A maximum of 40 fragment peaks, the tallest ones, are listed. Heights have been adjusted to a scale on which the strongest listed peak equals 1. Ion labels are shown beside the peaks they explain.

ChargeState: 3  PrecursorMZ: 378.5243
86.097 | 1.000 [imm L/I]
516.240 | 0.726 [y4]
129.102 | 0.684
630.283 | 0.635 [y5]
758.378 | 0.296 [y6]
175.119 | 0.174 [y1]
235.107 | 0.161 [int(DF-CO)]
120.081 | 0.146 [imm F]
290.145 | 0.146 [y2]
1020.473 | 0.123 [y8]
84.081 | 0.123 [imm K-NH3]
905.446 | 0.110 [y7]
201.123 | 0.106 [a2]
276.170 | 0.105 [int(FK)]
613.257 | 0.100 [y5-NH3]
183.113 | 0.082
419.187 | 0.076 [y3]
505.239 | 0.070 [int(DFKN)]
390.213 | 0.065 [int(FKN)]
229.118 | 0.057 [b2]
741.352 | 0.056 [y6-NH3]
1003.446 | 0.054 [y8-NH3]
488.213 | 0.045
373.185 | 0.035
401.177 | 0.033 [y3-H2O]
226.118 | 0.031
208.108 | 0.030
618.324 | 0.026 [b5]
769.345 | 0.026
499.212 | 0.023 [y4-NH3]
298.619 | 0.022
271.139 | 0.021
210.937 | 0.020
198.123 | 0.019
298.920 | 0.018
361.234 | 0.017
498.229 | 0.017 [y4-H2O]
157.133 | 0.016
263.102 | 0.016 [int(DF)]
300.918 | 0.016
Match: LDFKNPEDR
Confidence: high
Elemental formula: C49H76N14O17
Theoretical neutral mass: 1132.5513 Da
Mass error: -0.2 ppm
Explained intensity: 80%
Cleavages seen: 8 of 8
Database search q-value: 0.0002
Residues whose order the peaks leave open: none

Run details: Taxonomy: Candidatus Nitrosocaldus cavascurensis. Sample details: material: cell membrane fraction; medium: freshwater medium with 1 mM ammonium chloride and 1 mM pyruvate; setting: bioreactor batch culture at 68 °C, pH 7.0; extract: n-dodecyl-beta-D-maltoside solubilized membrane proteins, blue-native PAGE gel bands. Peptides were generated by digestion with trypsin. Instrument used: Q Exactive HF. Where isotope peaks gave a fragment's charge, it was converted to its singly charged m/z.